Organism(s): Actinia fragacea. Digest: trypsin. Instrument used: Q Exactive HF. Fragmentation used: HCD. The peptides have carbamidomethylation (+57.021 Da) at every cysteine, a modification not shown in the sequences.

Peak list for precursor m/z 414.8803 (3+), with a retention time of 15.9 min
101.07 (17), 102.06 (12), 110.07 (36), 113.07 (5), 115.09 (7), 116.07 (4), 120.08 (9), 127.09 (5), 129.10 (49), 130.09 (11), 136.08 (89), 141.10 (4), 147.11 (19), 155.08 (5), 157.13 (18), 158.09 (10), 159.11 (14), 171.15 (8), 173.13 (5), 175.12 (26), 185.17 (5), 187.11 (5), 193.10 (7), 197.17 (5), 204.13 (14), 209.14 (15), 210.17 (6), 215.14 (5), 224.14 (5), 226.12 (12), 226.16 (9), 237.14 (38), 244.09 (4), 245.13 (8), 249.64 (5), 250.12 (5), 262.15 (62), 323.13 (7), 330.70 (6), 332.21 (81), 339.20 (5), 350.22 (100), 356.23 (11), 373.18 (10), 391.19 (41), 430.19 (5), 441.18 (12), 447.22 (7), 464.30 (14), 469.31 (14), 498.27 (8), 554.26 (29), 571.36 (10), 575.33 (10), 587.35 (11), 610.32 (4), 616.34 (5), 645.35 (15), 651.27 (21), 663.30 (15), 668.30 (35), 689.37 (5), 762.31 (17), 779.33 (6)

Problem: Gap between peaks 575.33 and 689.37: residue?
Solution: A residue mass of 114.04, that of asparagine (N), matches the observed gap of 114.04.

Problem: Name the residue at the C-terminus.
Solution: R, that is, arginine.

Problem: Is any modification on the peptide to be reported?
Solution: Nope.

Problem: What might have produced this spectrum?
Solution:
1. HVLPQNYESR (prob. 99%)

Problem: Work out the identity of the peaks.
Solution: 101.07 [imm(Q)], 102.06 [imm(E)], 110.07 [imm(H)], 136.08 [imm(Y)], 158.09 [y1-NH3], 175.12 [y1], 209.14 [a2], 224.14 [b4++], 226.12 [int(PQ)], 237.14 [b2], 245.13 [y2-NH3], 262.15 [y2], 332.21 [b3-H2O], 339.20 [int(LPQ)], 350.22 [b3], 373.18 [y3-H2O], 391.19 [y3], 554.26 [y4], 575.33 [b5], 651.27 [y5-NH3], 668.30 [y5], 689.37 [b6], 779.33 [y6-NH3]

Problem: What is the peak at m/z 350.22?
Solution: Ion: b3. m/z: 350.22. Corresponds to the first 3 residues (HVL), charge 1+.

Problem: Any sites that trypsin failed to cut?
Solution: No missed cleavages.

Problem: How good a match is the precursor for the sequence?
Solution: Calc. m/z 414.8790, error +3.0 ppm.

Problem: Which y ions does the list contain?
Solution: y1, y2, y3, y4 and y5.